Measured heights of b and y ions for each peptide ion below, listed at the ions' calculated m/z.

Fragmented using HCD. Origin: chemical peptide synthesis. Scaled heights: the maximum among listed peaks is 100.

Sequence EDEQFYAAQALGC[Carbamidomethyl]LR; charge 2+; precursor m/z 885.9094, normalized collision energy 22
1596.700 → 3 [b14] / 1483.616 → 3 [b13] /
1397.699 → 5 [y12] / 1323.585 → 4 [b12] /
1269.641 → 43 [y11] / 1266.564 → 19 [b11] /
1153.480 → 19 [b10] / 1122.572 → 86 [y10] /
1082.443 → 14 [b9] / 959.509 → 100 [y9] /
954.384 → 22 [b8] / 888.472 → 83 [y8] /
883.347 → 27 [b7] / 817.435 → 54 [y7] /
812.310 → 27 [b6] / 763.875 → 5 [y13^2] /
699.353 → 7 [y12^2] / 689.376 → 53 [y6] /
649.246 → 37 [b5] / 635.324 → 2 [y11^2] /
618.339 → 38 [y5] / 561.790 → 1 [y10^2] /
505.255 → 80 [y4] / 502.178 → 22 [b4] /
448.234 → 15 [y3] / 374.119 → 7 [b3] /
288.203 → 10 [y2] / 245.077 → 5 [b2] /
175.119 → 11 [y1]

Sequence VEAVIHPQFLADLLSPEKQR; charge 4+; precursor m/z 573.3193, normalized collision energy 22
821.452 → 4 [y14^2] / 744.400 → 2 [y6] /
731.067 → 29 [y19^3] / 688.053 → 100 [y18^3] /
664.374 → 7 [y17^3] / 635.362 → 7 [y11^2] /
631.351 → 7 [y16^3] / 547.970 → 4 [y14^3] /
229.118 → 16 [b2]

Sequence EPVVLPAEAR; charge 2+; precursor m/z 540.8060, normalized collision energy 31
854.509 → 9 [y8] / 755.441 → 19 [y7] /
656.373 → 38 [y6] / 543.289 → 100 [y5] /
538.324 → 1 [b5] / 476.285 → 2 [y9^2] /
446.236 → 3 [y4] / 425.239 → 3 [b4] /
328.690 → 3 [y6^2] / 326.171 → 2 [b3] /
272.148 → 8 [y5^2] / 246.156 → 8 [y2] /
227.103 → 2 [b2] / 175.119 → 2 [y1]

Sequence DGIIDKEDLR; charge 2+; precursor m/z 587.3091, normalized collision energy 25
888.479 → 14 [y7] / 886.415 → 46 [b8] /
775.394 → 22 [y6] / 771.388 → 4 [b7] /
660.367 → 11 [y5] / 642.346 → 1 [b6] /
532.273 → 7 [y4] / 529.796 → 34 [y9^2] /
514.251 → 5 [b5] / 501.285 → 6 [y8^2] /
444.743 → 21 [y7^2] / 403.230 → 3 [y3] /
399.224 → 5 [b4] / 388.201 → 1 [y6^2] /
288.203 → 100 [y2] / 286.140 → 21 [b3] /
175.119 → 5 [y1]

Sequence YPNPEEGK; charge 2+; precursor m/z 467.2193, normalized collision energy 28
770.368 → 32 [y7] / 730.304 → 5 [b6] /
673.315 → 34 [y6] / 601.262 → 2 [b5] /
559.272 → 48 [y5] / 462.219 → 2 [y4] /
385.688 → 100 [y7^2] / 375.166 → 7 [b3] /
337.161 → 5 [y6^2] / 333.177 → 5 [y3] /
280.140 → 3 [y5^2] / 261.123 → 13 [b2] /
204.134 → 12 [y2] / 147.113 → 2 [y1]

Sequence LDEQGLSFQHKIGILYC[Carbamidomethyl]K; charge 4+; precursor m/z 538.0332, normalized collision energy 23
896.482 → 7 [y15^2] / 832.453 → 27 [y14^2] /
753.396 → 7 [y6] / 747.400 → 33 [y12^2] /
703.884 → 10 [y11^2] / 679.347 → 100 [y17^3] /
642.323 → 3 [b11^2] / 641.005 → 50 [y16^3] /
630.350 → 7 [y10^2] / 597.991 → 17 [y15^3] /
583.291 → 7 [y4] / 566.321 → 10 [y9^2] /
555.304 → 33 [y14^3] / 543.241 → 10 [b5] /
498.603 → 13 [y12^3] / 470.207 → 7 [y3] /
358.161 → 7 [b3] / 229.118 → 40 [b2]

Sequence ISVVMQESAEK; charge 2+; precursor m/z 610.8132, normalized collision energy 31
1107.535 → 44 [y10] / 1020.503 → 37 [y9] /
921.435 → 83 [y8] / 822.366 → 100 [y7] /
691.326 → 29 [y6] / 563.267 → 16 [y5] /
510.755 → 2 [y9^2] / 461.221 → 2 [y8^2] /
434.225 → 19 [y4] / 411.687 → 5 [y7^2] /
399.260 → 6 [b4] / 347.193 → 6 [y3] /
300.192 → 14 [b3] / 276.155 → 4 [y2] /
201.123 → 29 [b2] / 147.113 → 5 [y1]

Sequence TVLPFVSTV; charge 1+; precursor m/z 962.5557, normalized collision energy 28
845.477 → 2 [b8] / 762.440 → 23 [y7] /
744.429 → 5 [b7] / 657.397 → 21 [b6] /
649.356 → 100 [y6] / 558.329 → 11 [b5] /
552.303 → 1 [y5] / 411.260 → 6 [b4] /
405.234 → 4 [y4] / 314.207 → 7 [b3] /
306.166 → 2 [y3] / 219.134 → 2 [y2] /
201.123 → 12 [b2]

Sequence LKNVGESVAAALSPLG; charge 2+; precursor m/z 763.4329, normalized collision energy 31
1240.690 → 18 [b13] / 1153.658 → 10 [b12] /
1040.573 → 11 [b11] / 969.536 → 7 [b10] /
898.499 → 4 [b9] / 827.462 → 4 [b8] /
728.394 → 3 [b7] / 669.375 → 4 [b14^2] /
641.362 → 4 [b6] / 620.848 → 2 [b13^2] /
520.790 → 2 [b11^2] / 485.272 → 2 [b10^2] /
455.298 → 2 [b4] / 414.235 → 2 [b8^2] /
373.208 → 23 [y4] / 356.229 → 1 [b3] /
286.176 → 100 [y3] / 242.186 → 3 [b2] /
189.123 → 7 [y2]

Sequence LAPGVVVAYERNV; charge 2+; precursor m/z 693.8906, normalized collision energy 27
1202.653 → 6 [y11] / 1105.600 → 4 [y10] /
1048.579 → 2 [y9] / 949.510 → 17 [y8] /
850.442 → 21 [y7] / 751.373 → 20 [y6] /
680.336 → 11 [y5] / 637.349 → 4 [y12^2] /
636.408 → 2 [b7] / 601.830 → 100 [y11^2] /
537.340 → 3 [b6] / 517.273 → 4 [y4] /
438.271 → 5 [b5] / 388.230 → 2 [y3] /
339.203 → 1 [b4] / 232.129 → 1 [y2] /
185.128 → 4 [b2]

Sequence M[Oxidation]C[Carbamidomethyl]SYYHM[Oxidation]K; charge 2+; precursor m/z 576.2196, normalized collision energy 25
1004.396 → 22 [y7] / 858.291 → 25 [b6] /
844.366 → 100 [y6] / 757.334 → 27 [y5] /
594.270 → 26 [y4] / 502.702 → 19 [y7^2] /
431.207 → 30 [y3] / 395.105 → 6 [b3] /
308.073 → 64 [b2] / 294.148 → 36 [y2] /
147.113 → 11 [y1]

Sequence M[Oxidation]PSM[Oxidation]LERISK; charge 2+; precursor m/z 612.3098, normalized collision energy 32
1076.577 → 35 [y9] / 990.475 → 17 [b8] /
979.524 → 71 [y8] / 892.492 → 58 [y7] /
877.391 → 12 [b7] / 745.457 → 80 [y6] /
632.373 → 51 [y5] / 538.792 → 100 [y9^2] /
503.330 → 57 [y4] / 495.741 → 27 [b8^2] /
490.266 → 78 [y8^2] / 439.199 → 25 [b7^2] /
332.127 → 24 [b3] / 245.095 → 73 [b2] /
234.145 → 75 [y2] / 147.113 → 79 [y1]